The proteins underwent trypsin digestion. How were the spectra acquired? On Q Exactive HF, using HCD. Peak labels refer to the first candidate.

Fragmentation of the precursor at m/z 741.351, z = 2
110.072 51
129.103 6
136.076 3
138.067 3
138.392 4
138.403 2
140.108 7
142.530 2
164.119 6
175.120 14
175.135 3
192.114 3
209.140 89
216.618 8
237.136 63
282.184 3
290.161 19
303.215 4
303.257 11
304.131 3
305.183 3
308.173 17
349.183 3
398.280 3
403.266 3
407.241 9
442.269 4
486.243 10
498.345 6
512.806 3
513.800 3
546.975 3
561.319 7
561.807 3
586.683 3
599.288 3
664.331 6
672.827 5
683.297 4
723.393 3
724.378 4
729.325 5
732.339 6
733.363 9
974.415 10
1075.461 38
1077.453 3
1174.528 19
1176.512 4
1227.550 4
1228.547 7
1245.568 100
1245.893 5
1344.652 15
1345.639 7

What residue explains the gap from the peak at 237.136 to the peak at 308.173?
Gap 71.037: alanine (A), residue mass 71.037.

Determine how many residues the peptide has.
It contains 13 residues.

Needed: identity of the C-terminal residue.
The residue is arginine (R).

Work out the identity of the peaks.
110.072	H immonium
175.120	y1
209.140	a2
237.136	b2
290.161	b3-H2O
308.173	b3
349.183	y3
407.241	b4
486.243	y4
672.827	y12++
729.325	y6
732.339	parent-H2O++
974.415	y8
1075.461	y9
1174.528	y10
1227.550	y11-H2O
1228.547	y11-NH3
1245.568	y11

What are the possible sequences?
HVAVTNMNEHSSR
Probability correct: 99%
Alternative assignments: -

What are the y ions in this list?
y1, y3, y4, y6, y8, y9, y10, y11 and y12.

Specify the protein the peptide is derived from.
Kinesin-1 heavy chain (KIF5B, P33176), residues 191 to 203 (shared; other genes: 2).